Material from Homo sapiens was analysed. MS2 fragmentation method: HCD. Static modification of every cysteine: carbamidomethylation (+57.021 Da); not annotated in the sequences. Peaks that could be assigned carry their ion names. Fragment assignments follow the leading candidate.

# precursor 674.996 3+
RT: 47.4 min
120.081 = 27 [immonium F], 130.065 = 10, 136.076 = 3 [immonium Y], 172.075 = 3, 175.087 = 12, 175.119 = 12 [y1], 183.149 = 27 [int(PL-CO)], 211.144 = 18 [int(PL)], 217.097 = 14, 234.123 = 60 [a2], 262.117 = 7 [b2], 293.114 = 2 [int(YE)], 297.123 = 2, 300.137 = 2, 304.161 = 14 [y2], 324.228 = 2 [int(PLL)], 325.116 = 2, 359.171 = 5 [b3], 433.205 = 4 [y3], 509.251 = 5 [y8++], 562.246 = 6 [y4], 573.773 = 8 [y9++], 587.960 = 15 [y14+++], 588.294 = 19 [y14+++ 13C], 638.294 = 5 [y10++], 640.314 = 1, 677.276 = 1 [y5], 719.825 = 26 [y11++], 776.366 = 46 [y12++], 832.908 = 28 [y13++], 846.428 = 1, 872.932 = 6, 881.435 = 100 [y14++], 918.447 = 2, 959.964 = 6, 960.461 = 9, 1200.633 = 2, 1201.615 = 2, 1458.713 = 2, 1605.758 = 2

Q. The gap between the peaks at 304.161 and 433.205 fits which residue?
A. Gap: 129.044 | Match: glutamate (E) | Residue mass: 129.043

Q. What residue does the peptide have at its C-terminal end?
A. R (arginine).

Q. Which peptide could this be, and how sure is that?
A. NFPLLYEEALRDEEER
Certainty: 99%